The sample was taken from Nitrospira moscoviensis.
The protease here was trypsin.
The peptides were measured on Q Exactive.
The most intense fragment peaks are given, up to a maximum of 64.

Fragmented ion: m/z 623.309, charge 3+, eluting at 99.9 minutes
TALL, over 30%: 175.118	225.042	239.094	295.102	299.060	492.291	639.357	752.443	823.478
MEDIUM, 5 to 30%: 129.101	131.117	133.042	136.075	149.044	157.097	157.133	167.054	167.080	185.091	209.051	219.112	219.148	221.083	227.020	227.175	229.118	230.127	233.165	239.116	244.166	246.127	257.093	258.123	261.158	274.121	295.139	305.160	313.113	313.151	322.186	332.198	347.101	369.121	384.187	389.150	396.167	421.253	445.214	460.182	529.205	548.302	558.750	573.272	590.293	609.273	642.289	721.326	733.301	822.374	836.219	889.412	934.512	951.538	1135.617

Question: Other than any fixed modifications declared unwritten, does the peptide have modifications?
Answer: Yes, the peptide bears carbamidomethylation on C2 and carbamidomethylation on C6.

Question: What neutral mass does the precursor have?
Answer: 1866.905 Da. Working: subtract the proton mass 1.00728 from the m/z, then multiply by 3.

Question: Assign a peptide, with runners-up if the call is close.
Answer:
  LC[Carbamidomethyl]LDAC[Carbamidomethyl]PSQAIFAVFR - firm

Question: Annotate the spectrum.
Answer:
mz,ion
639.357,y5
752.443,y6
823.478,y7
492.291,y4
175.118,y1
274.121,b2
460.182,int C[Carbamidomethyl]LDA
421.253,y3
951.538,y8
246.127,a2
1135.617,y10
313.151,int PSQ
305.160,y2-17
295.139,int PSQ-18
389.150,int C[Carbamidomethyl]LD
733.301,b6
133.042,immonium C(cam)
573.272,b5
347.101,int DAC[Carbamidomethyl]
332.198,int AIF
384.187,int PSQA
934.512,y8-17
322.186,y2

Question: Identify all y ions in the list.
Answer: y1, y2, y3, y4, y5, y6, y7, y8 and y10.

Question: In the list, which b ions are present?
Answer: b2, b5 and b6.

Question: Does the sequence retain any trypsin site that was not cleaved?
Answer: Count: 0.